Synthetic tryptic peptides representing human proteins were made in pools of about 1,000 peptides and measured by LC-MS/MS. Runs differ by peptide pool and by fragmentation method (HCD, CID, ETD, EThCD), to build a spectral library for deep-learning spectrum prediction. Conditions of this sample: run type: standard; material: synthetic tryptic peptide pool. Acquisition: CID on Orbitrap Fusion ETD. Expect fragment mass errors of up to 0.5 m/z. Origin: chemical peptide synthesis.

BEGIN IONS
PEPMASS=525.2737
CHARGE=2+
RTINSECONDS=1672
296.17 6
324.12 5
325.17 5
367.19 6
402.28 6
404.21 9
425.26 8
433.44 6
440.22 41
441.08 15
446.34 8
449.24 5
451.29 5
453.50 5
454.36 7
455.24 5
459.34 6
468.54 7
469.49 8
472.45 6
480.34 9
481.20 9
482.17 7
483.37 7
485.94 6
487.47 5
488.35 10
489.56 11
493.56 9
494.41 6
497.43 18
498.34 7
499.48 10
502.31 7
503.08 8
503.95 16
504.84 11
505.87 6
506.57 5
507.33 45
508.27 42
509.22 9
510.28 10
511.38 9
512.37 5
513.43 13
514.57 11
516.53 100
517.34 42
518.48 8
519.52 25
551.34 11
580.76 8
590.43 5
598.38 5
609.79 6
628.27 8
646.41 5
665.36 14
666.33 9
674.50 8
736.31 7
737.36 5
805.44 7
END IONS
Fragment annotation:
404.21	y3 +TQR
551.34	y4 +F
665.36	y5 +N
736.31	y6 +A
499.48	b5
646.41	b6 +F
296.17	b3-H2O
367.19	b4-H2O
628.27	b6-H2O
516.53	p-H2O 2+
Ranking:
  EALANFTQR [0.99]
Modified residues: none
Elemental formula: C45H72N14O15
Calculated mass: 1048.5302 Da
Error: +2.6 ppm
Explained intensity: 23%
Bonds covered: 4 of 8
Neutral mass: 1048.533 Da
Cleavage: one end was not made by the enzyme